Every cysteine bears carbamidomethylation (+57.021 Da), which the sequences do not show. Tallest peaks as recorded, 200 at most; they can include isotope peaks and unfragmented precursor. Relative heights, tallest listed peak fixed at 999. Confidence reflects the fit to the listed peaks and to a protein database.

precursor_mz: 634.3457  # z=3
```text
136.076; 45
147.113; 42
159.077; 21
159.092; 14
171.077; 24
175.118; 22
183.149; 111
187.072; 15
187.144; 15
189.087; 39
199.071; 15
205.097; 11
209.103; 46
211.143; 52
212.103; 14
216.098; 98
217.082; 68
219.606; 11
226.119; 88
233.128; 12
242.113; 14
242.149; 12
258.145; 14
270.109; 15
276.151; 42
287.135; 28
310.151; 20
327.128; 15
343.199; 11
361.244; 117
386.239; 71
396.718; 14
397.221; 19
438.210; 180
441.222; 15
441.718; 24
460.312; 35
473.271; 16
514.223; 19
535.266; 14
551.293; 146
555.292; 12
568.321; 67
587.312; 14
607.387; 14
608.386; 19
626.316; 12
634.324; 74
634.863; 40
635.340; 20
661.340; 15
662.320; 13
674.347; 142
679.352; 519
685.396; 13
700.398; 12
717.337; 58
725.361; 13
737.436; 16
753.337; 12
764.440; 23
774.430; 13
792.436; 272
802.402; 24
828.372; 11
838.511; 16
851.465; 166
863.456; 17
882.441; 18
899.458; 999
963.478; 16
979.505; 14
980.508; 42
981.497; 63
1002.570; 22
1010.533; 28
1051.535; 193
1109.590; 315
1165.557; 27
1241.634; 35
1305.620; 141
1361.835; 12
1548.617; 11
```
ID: HATQLQIPLPQSNSPAAK
Estimated confidence: very high, 99%
Also possible: none
Formula: C83H137N25O26; Matched intensity: 66%; Protein: MEI5 protein (SMACR_08410, A0A8S8ZLR3); Location: 514-531; Species: Sordaria macrospora; Measured neutral mass: 1900.015 Da
Assignments:
  147.11 y1
  183.15 IP-CO internal
  209.10 b2
  211.14 IP internal
  216.10 QS internal
  219.61 b4²⁺
  226.12 PQ internal
  242.15 QL internal
  276.15 b5²⁺
  310.15 b3
  343.20 TQL internal
  386.24 y4
  396.72 b7²⁺
  438.21 b4
  441.22 y9-H2O²⁺
  441.72 y9-NH3²⁺
  473.27 y5
  514.22 PQSNS internal
  551.29 b5
  587.31 y6
  661.34 b6-H2O
  662.32 b6-NH3
  674.35 y7
  679.35 b6
  764.44 a7
  774.43 b7-H2O
  792.44 b7
  802.40 y8
  882.44 y9-NH3
  899.46 y9
  1002.57 b9
  1109.59 y11

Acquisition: Sampled organism(s): Sordaria macrospora. Sample conditions: material: mycelium; medium: biomalt maize medium (BMM), liquid; time: 3 days growth; extract: anti-TagRFP-T pulldown, in-gel tryptic digest. The peptides come from proteins digested with trypsin. The mass spectrometer used for acquisition was Q Exactive HF. Processing: isotope clusters collapsed and converted to charge 1; other peaks left as measured.